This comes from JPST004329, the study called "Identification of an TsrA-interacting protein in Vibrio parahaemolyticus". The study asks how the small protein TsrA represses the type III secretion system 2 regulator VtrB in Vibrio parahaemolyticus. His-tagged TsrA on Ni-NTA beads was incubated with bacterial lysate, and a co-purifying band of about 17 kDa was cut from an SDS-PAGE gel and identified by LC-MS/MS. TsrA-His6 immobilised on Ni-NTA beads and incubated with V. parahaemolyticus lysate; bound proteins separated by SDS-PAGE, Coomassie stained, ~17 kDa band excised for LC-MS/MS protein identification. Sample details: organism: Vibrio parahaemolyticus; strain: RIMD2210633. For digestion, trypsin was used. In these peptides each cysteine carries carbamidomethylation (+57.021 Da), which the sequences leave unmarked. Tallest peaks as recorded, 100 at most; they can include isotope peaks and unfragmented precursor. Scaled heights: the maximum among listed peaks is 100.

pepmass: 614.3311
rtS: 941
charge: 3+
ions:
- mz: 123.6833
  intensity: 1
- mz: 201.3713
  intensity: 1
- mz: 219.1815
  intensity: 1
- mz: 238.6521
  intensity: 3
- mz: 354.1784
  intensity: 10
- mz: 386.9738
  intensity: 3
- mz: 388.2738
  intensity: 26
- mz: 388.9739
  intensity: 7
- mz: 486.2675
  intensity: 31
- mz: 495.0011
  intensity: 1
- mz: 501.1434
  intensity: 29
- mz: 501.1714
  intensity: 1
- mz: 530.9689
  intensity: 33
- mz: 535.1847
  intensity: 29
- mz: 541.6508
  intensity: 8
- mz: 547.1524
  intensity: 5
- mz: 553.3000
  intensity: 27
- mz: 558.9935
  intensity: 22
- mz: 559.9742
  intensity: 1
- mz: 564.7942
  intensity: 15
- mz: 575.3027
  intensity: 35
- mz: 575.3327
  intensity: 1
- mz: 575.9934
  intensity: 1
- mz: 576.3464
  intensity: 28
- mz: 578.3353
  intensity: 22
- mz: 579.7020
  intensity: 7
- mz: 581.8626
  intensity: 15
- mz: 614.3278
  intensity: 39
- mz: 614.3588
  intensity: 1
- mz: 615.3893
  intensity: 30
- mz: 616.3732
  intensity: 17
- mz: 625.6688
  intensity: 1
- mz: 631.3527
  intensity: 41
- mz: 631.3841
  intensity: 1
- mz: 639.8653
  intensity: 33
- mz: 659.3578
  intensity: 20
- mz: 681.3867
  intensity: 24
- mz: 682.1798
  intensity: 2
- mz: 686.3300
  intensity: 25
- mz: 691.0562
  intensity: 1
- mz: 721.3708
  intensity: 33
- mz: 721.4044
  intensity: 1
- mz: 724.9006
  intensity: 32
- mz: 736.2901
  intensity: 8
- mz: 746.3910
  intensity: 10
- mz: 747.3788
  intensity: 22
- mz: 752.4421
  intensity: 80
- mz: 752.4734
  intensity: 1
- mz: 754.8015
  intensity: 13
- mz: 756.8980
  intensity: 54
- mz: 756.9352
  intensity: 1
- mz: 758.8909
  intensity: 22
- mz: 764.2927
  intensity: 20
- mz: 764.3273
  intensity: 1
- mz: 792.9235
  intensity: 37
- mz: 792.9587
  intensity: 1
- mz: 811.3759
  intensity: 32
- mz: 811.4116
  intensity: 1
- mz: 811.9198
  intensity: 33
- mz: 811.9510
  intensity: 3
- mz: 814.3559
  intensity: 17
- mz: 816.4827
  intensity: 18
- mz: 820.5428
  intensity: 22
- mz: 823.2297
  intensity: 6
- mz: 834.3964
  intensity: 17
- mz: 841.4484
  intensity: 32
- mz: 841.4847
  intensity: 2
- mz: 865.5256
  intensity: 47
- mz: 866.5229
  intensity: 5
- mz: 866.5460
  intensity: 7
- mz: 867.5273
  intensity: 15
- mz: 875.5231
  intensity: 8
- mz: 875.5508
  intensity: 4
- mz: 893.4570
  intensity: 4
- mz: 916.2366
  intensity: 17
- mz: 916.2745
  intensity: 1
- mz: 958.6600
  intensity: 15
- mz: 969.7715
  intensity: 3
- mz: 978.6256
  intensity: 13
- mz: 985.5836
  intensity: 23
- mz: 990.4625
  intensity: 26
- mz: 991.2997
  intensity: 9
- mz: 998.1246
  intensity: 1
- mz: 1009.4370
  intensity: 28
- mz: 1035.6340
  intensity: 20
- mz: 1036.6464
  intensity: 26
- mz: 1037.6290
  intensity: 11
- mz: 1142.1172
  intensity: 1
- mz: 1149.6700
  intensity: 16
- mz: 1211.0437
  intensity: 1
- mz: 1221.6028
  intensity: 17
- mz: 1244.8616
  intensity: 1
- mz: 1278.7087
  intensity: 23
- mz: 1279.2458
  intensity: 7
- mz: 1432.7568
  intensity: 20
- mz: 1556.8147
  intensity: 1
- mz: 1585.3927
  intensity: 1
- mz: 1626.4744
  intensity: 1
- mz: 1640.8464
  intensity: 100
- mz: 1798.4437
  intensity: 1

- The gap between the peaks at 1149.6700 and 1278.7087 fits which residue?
  The residue matching the gap of 129.0387 is glutamate (E), residue mass 129.0426.

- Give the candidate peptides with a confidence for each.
  VTGASM[Oxidation]ENGLLHIDLVR - high, 99%

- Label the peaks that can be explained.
  575.33 is y10++, 614.33 is p+++, 631.35 is y11-NH3++, 639.87 is y11++, 724.90 is y13-CH4SO++, 752.44 is y6, 756.90 is y13++, 811.92 is y15-H2O++, 865.53 is y7, 866.52 is y7 M+1, 978.63 is y8, 1035.63 is y9, 1036.65 is y9 M+1, 1149.67 is y10, 1278.71 is y11, 1640.85 is y15